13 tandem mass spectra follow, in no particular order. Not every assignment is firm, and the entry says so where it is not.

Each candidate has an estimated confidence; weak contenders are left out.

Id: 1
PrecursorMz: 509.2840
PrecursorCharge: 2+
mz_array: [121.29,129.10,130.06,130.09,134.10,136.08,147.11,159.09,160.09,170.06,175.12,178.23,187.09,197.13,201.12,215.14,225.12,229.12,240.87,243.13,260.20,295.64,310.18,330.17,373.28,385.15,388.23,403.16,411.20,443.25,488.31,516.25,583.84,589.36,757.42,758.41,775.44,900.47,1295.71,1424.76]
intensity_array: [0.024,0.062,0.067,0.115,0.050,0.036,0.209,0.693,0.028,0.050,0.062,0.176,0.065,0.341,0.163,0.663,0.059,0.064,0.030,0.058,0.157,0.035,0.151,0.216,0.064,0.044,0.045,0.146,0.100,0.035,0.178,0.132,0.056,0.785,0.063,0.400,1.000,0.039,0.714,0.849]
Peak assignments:
| m/z | ion |
|---|---|
| 147.11 | y1 +K |
| 260.20 | y2 +I |
| 373.28 | y3 +L |
| 488.31 | y4 +D |
| 589.36 | y5 +T |
| 775.44 | y6 +W |
| 388.23 | y6²⁺ |
| 243.13 | b2 +EL |
| 129.10 | y1-H2O |
| 130.09 | y1-NH3 |
| 757.42 | y6-H2O |
| 758.41 | y6-NH3 |
| 225.12 | b2-H2O |
| 215.14 | a2 |
| 201.12 | internal-DL-CO |
| 229.12 | internal-DL |
| 330.17 | internal-TDL |
| 385.15 | internal-WTD-H2O |
| 403.16 | internal-WTD |
| 516.25 | internal-LWTD |
| 159.09 | immonium W |
| 160.09 | immonium W M+1 |
Shortlist:
- ELWTDLIK, probability 98%

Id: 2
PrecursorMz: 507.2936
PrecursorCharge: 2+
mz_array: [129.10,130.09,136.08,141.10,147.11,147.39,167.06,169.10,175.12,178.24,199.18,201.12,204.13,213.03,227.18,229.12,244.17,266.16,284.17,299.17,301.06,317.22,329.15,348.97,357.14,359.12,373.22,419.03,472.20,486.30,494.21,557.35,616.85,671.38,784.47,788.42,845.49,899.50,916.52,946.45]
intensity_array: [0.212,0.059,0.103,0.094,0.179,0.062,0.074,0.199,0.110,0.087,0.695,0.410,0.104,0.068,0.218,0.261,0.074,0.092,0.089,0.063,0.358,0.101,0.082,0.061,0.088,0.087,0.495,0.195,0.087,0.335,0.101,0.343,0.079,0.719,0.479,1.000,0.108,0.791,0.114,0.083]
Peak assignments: none
Shortlist: unknown

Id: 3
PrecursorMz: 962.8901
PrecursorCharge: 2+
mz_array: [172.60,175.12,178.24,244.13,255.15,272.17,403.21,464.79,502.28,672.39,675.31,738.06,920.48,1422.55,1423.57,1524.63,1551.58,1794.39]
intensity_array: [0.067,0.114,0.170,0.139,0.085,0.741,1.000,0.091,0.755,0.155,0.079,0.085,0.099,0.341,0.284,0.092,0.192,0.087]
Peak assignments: none
Shortlist: no peptide assigned

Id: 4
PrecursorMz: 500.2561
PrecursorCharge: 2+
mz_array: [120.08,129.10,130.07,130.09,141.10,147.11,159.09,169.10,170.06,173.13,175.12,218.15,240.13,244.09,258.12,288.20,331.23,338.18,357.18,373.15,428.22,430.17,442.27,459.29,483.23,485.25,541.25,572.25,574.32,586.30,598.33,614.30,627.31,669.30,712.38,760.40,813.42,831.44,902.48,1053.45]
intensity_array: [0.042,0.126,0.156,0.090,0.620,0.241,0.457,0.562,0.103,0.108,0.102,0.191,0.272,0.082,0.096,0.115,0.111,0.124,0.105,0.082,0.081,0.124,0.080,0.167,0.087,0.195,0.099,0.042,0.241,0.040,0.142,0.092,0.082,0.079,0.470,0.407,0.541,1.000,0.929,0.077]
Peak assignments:
| m/z | ion |
|---|---|
| 175.12 | y1 +R |
| 338.18 | y2 +Y |
| 485.25 | y3 +F |
| 598.33 | y4 +L |
| 712.38 | y5 +N |
| 813.42 | y6 +T |
| 120.08 | immonium F |
| 159.09 | immonium W |
Shortlist:
- WTNLFYR, probability 98%

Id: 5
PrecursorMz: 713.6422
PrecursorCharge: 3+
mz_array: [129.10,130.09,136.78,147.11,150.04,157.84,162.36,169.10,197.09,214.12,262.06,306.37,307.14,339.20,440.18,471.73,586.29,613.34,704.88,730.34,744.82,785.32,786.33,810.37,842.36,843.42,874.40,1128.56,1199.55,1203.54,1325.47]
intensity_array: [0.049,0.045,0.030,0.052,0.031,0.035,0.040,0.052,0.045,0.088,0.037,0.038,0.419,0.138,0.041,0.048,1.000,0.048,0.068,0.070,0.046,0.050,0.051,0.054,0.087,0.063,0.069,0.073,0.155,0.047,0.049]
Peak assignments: none
Shortlist: no peptide assigned

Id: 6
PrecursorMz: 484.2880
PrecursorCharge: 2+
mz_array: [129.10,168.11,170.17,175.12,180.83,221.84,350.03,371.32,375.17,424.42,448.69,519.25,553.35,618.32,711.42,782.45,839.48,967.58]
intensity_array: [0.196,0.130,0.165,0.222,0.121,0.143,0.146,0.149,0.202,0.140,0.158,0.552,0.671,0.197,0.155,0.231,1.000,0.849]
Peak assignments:
| m/z | ion |
|---|---|
| 175.12 | y1 +R |
| 553.35 | y5 |
| 711.42 | y7 +SA |
| 782.45 | y8 +A |
| 839.48 | y9 +G |
| 168.11 | b2-H2O |
| 967.58 | precursor |
Shortlist:
- KGASAPLPAR, probability 98%

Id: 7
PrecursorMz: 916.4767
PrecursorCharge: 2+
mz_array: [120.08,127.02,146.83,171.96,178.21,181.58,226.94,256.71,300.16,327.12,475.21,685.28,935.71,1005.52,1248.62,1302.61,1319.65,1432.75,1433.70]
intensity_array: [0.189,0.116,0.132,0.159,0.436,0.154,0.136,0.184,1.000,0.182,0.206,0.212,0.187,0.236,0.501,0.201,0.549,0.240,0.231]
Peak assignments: none
Shortlist: not identified

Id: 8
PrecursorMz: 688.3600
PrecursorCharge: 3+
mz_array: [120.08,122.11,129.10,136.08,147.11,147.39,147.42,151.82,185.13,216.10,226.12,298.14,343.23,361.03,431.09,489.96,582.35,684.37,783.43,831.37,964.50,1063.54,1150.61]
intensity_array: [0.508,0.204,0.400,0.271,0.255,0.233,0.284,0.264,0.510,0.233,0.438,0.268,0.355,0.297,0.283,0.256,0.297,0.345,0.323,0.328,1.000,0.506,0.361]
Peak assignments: none
Shortlist: unidentified

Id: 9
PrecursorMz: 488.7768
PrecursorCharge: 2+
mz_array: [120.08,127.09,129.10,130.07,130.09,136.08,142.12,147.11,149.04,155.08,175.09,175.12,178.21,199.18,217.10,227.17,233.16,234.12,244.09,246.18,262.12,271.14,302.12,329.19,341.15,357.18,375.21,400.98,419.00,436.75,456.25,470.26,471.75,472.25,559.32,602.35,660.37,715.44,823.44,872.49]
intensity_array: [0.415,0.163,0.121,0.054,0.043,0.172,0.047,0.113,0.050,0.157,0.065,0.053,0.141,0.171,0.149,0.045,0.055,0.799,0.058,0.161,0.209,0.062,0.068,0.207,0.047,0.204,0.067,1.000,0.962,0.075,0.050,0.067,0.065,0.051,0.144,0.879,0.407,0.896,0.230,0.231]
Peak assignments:
| m/z | ion |
|---|---|
| 147.11 | y1 +K |
| 246.18 | y2 +V |
| 602.35 | y5 +LNE |
| 715.44 | y6 +L |
| 262.12 | b2 +NF |
| 375.21 | b3 +L |
| 129.10 | y1-H2O |
| 130.09 | y1-NH3 |
| 234.12 | a2 |
| 199.18 | internal-LL-CO |
| 227.17 | internal-LL |
| 244.09 | internal-NE |
| 357.18 | internal-LNE |
| 456.25 | internal-LNEV |
| 470.26 | internal-LLNE |
| 120.08 | immonium F |
Shortlist:
- NFLLNEVK, probability 45%

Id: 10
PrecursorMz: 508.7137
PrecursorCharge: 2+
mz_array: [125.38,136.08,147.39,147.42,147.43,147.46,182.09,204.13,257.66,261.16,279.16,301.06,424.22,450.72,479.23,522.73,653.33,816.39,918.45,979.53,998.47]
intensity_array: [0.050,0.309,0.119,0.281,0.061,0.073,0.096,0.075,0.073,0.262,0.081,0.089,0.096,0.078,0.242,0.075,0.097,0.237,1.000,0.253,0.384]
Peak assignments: none
Shortlist: no confident match

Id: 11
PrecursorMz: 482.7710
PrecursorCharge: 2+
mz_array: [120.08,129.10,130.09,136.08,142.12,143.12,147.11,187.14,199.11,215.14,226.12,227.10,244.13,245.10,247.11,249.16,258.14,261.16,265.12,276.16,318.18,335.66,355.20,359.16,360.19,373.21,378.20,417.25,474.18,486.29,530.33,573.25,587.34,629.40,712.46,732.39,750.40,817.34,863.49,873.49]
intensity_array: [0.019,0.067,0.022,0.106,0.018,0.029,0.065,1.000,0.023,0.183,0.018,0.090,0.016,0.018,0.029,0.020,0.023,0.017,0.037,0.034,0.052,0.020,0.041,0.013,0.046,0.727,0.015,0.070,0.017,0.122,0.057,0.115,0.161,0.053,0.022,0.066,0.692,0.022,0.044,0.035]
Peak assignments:
| m/z | ion |
|---|---|
| 147.11 | y1 +K |
| 276.16 | y2 +E |
| 373.21 | y3 +P |
| 486.29 | y4 +L |
| 587.34 | y5 +T |
| 750.40 | y6 +Y |
| 863.49 | y7 +L |
| 215.14 | b2 +TL |
| 378.20 | b3 +Y |
| 129.10 | y1-H2O |
| 130.09 | y1-NH3 |
| 258.14 | y2-H2O |
| 355.20 | y3-H2O |
| 732.39 | y6-H2O |
| 360.19 | b3-H2O |
| 187.14 | a2 |
| 199.11 | internal-PE-CO |
| 227.10 | internal-PE |
| 247.11 | internal-YT-H2O |
| 265.12 | internal-YT |
| 136.08 | immonium Y |
Shortlist:
- TLYTLPEK, probability 99%

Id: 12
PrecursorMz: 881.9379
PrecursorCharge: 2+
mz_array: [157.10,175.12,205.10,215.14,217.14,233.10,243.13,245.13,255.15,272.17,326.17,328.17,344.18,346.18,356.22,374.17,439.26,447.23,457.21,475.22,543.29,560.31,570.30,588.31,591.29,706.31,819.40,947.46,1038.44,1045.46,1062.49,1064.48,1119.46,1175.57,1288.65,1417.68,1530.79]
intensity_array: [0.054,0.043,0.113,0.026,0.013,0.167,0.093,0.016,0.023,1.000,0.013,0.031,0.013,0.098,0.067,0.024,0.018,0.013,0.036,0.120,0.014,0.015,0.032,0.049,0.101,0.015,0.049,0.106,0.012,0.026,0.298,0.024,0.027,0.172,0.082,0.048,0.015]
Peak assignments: none
Shortlist: not identified

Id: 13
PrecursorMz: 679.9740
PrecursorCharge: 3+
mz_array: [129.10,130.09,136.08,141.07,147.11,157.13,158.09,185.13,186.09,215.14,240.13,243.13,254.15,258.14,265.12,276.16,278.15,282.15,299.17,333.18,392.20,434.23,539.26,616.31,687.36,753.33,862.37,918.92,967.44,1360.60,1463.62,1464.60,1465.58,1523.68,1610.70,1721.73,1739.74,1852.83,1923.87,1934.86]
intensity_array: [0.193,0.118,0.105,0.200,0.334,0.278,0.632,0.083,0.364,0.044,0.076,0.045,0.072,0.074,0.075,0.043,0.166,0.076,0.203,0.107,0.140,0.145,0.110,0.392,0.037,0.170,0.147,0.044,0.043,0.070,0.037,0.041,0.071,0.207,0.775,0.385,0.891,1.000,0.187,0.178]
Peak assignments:
| m/z | ion |
|---|---|
| 147.11 | y1 +K |
| 276.16 | y2 +E |
| 1852.83 | y14 |
| 1923.87 | y15 +A |
| 186.09 | b2 +NA |
| 129.10 | y1-H2O |
| 130.09 | y1-NH3 |
| 258.14 | y2-H2O |
| 158.09 | a2 |
Shortlist:
- NAEKELEEWNKEM(+15.99)DEK, probability 80%

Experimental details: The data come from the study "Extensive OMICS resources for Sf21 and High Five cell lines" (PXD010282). Organisms in this study: Spodoptera frugiperda and Trichoplusia ni. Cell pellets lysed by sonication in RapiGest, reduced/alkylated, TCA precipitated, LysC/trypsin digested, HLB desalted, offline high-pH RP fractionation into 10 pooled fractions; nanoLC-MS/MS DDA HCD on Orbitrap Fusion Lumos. Cleaved with trypsin. Fragments with a clear isotope pattern were recalculated as singly charged ions.